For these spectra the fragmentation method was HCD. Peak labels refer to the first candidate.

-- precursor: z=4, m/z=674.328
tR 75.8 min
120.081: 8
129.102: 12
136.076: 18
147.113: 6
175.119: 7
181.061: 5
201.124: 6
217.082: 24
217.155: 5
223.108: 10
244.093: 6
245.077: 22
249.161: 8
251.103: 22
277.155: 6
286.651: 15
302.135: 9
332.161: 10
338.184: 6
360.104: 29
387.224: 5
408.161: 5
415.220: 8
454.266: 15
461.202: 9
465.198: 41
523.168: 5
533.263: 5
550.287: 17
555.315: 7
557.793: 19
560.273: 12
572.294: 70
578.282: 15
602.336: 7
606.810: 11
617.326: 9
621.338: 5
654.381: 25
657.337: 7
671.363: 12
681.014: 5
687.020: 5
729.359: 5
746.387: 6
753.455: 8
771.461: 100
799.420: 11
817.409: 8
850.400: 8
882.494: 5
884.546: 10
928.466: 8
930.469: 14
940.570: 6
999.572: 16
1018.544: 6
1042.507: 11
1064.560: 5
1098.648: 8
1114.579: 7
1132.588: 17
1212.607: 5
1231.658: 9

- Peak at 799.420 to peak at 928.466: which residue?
  The distance between the peaks is 129.046, which fits the residue mass of glutamate (E), 129.043.

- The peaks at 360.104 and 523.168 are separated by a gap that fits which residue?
  Subtraction gives 163.064, which matches the residue mass of tyrosine (Y) (163.063).

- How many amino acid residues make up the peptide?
  A total of 22 residues.

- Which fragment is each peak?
  175.119 y1 +R, 338.184 y2 +Y, 572.294 y4 +PH, 286.651 y4++, 671.363 y5 +V, 799.420 y6 +Q, 928.466 y7 +E, 1042.507 y8 +N, 1212.607 y10 +GL, 606.810 y10++, 657.337 y11++ +T, 687.020 y17+++, 817.409 y20+++ +DYI, 245.077 b2 +DE, 360.104 b3 +D, 523.168 b4 +Y, 217.082 a2, 120.081 imm. F, 136.076 imm. Y

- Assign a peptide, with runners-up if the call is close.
  DEDYIQDKFNLTGLNEQVPHYR [very high, 99%]

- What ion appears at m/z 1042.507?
  Ion: y8. m/z: 1042.507. Corresponds to the last 8 residues (NEQVPHYR), charge 1+.

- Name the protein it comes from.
  Casein kinase II subunit beta (CSNK2B, P67870), residues 26 to 47.